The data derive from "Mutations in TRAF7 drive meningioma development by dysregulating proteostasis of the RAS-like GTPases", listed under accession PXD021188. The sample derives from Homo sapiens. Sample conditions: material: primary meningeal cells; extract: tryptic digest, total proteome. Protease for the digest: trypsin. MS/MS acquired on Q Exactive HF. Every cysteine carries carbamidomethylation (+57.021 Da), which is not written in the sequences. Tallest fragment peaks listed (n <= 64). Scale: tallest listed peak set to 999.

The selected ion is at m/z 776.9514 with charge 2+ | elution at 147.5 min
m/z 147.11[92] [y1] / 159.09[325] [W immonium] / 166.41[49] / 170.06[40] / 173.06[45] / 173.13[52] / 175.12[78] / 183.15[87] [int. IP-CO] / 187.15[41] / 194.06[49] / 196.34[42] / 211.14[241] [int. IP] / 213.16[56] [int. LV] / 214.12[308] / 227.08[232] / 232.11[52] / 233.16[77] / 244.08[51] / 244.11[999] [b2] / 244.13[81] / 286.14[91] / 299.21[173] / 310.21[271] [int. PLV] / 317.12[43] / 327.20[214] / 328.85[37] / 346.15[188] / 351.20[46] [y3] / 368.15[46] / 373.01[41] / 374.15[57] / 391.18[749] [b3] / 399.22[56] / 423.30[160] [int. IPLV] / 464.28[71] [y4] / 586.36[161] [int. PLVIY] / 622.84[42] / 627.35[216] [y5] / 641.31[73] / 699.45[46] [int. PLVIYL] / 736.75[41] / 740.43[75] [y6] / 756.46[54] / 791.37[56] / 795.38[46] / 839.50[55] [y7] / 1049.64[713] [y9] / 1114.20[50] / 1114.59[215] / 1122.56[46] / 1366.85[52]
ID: WGFIPLVIYLGFK (confident, 99%)
Modified residues: none
Error: +1.9 ppm
Cleavages seen: 9 of 12
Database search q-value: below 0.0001
Residues whose order the peaks leave open: W1-G2, P5-L6, G11-F12